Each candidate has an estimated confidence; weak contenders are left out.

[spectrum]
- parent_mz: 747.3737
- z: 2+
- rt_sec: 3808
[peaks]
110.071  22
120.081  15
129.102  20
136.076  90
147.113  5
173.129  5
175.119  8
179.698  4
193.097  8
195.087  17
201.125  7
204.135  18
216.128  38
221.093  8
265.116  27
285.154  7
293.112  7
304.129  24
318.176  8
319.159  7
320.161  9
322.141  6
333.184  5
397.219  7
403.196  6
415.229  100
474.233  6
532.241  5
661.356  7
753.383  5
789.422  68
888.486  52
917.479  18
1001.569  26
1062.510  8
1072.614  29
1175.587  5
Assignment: YENGLFQNIPGNK
Match confidence: highly likely
Mods: none
Molecular formula: C67H100N18O21
Calculated monoisotopic mass: 1492.7310 Da
Error: +1.2 ppm
Bonds covered: 5 of 12
From protein: Phosphoribosylformylglycinamidine synthase (IGS65_007835, A0AAX1K1G7)
Residues: 1214-1226
Measured neutral mass: 1492.733 Da
Order not fixed by the main ion series: Y1-E2, N3-L5, F6-I9, G11-N12
Marked peaks: 120.081 (Imm-F), 129.102 (y1-H2O), 136.076 (Imm-Y), 147.113 (y1), 265.116 (a2), 285.154 (int NGL), 293.112 (b2), 318.176 (y3), 397.219 (y4-H2O), 415.229 (y4), 753.383 (y7-NH3), 917.479 (y8)
Another precursor seems to contribute: GYTVAIVGATGAVGTR, 2+, precursor 746.91. Ions: 175.119 (y1), 221.093 (b2), 322.141 (b3), 661.356 (y7), 789.422 (y9), 888.486 (y10), 1001.569 (y11), 1072.614 (y12)

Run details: The sample was obtained from Streptococcus mutans serotype C. Recorded for this sample: material: cytoplasmic membrane; medium: Terleckyj defined medium; genotype: srtA deletion. Protease for the digest: trypsin. The instrument was Q Exactive HF.